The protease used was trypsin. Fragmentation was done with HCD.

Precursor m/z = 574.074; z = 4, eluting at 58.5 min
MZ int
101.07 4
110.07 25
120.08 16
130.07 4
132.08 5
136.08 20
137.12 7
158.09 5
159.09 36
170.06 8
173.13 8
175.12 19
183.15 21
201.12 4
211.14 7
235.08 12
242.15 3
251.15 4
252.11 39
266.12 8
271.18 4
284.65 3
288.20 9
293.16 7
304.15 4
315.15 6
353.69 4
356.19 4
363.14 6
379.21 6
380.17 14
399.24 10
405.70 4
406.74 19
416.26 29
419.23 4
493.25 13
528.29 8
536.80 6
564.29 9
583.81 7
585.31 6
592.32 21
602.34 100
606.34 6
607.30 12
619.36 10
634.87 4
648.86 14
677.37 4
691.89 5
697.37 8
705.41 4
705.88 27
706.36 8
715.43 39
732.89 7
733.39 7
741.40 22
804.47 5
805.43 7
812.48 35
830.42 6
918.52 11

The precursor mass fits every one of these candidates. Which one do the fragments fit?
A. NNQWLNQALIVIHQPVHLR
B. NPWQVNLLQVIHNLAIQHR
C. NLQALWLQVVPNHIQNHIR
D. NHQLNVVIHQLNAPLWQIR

Option D.

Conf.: 99%
Assignments:
y1+ 175.12
y2+ 288.20
y3+ 416.26
y4+ 602.34
y5+ 715.43
y6+ 812.48
y6++ 406.74
b2+ 252.11
b3+ 380.17
b4+ 493.25
b5+ 607.30
b5++ 304.15
b6+ 706.36
b6++ 353.69
b7+ 805.43
b8+ 918.52
b9++ 528.29
b10++ 592.32
b11++ 648.86
b12++ 705.88
b13++ 741.40
y1-NH3+ 158.09
y2-NH3+ 271.18
y3-NH3+ 399.24
y4-NH3+ 585.31
y4-NH3++ 293.16
b2-NH3+ 235.08
b3-NH3+ 363.14
b10-NH3++ 583.81
b12-NH3++ 697.37
b13-NH3++ 732.89
internal PL-CO 183.15
internal PL 211.14
internal QL 242.15
internal IH 251.15
internal HQ 266.12
internal WQ 315.15
internal QLN 356.19
internal HQL 379.21
imm. Q 101.07
imm. H 110.07
imm. W 159.09
b13-NH3++ iso1 733.39